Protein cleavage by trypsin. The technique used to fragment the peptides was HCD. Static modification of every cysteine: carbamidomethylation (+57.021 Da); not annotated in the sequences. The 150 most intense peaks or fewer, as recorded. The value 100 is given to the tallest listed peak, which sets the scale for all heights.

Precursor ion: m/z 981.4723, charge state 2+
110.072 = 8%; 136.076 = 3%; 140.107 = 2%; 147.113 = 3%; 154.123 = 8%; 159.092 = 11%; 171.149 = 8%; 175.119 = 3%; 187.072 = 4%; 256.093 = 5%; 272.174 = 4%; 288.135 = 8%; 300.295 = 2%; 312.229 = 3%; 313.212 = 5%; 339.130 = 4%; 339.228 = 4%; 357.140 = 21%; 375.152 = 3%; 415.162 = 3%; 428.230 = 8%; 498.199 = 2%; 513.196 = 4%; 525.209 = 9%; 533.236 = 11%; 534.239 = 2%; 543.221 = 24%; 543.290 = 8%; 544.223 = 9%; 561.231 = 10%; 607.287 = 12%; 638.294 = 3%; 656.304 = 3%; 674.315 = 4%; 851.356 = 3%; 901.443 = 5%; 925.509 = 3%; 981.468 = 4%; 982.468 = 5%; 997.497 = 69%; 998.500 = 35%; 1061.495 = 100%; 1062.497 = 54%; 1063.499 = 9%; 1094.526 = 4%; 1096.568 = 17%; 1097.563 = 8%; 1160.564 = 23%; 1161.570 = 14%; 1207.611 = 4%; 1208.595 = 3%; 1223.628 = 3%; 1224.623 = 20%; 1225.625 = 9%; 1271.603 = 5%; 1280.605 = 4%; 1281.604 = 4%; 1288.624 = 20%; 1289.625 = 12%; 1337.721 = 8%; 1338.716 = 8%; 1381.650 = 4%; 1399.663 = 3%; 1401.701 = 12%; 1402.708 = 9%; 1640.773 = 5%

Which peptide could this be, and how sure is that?
DASTWIQVPLEDTM[Oxidation]SPR
Posterior probability: 90%

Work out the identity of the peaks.
159.092 imm W, 175.119 y1, 187.072 b2, 256.093 b3-H2O, 272.174 y2, 288.135 int TW, 357.140 b4-H2O, 375.152 b4, 428.230 int WIQ, 533.236 a5, 534.239 a5 isotope, 543.221 b5-H2O, 543.290 y5-CH4SO, 544.223 b5-H2O isotope, 561.231 b5, 607.287 y5, 656.304 b6-H2O, 674.315 b6, 851.356 y7, 901.443 b8, 981.468 precursor^2+, 997.497 y9-CH4SO, 998.500 y9-CH4SO isotope, 1061.495 y9, 1062.497 y9 isotope, 1063.499 y9 2nd isotope, 1096.568 y10-CH4SO, 1097.563 y10-CH4SO isotope, 1160.564 y10, 1161.570 y10 isotope, 1224.623 y11-CH4SO, 1225.625 y11-CH4SO isotope, 1271.603 y11-NH3, 1288.624 y11, 1289.625 y11 isotope, 1401.701 y12, 1402.708 y12 isotope

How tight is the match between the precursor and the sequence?
Against the calculated m/z of 981.4673, the error is +5.1 ppm.

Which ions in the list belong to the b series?
b2, b4, b5, b6 and b8.

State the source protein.
Interleukin-6 receptor subunit beta (Il6st, Q00560), residues 263 to 279.